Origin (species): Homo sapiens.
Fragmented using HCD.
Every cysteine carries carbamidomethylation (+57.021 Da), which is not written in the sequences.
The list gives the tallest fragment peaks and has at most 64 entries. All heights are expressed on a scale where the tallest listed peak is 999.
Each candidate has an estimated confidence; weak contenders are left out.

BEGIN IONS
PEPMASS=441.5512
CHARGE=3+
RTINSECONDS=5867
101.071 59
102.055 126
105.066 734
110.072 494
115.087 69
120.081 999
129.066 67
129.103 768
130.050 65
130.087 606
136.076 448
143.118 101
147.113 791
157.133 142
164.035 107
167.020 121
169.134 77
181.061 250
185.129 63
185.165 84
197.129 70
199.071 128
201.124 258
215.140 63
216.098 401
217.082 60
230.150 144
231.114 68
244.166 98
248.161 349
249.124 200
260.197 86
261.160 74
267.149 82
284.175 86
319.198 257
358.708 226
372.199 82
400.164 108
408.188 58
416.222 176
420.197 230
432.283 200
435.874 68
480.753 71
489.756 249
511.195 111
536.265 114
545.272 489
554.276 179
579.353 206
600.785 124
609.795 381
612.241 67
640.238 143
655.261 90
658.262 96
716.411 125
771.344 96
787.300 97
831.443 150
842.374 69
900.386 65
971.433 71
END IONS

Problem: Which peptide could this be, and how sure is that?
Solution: SQEFDHFLATK
Probability: 99%

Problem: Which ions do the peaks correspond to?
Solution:
- 101.071: immonium Q
- 102.055: immonium E
- 110.072: immonium H
- 120.081: immonium F
- 129.103: y1-H2O
- 130.087: y1-NH3
- 147.113: y1
- 157.133: internal-LA-CO
- 185.129: internal-LA
- 199.071: b2-NH3
- 216.098: b2
- 230.150: y2-H2O
- 248.161: y2
- 261.160: internal-FL
- 319.198: y3
- 358.708: y6^2
- 400.164: internal-FDH
- 416.222: y7^2
- 432.283: y4
- 435.874: precursor-NH3^3
- 480.753: y8-H2O^2
- 489.756: y8^2
- 545.272: y9-H2O^2
- 554.276: y9^2
- 579.353: y5
- 609.795: y10-NH3^2
- 716.411: y6
- 831.443: y7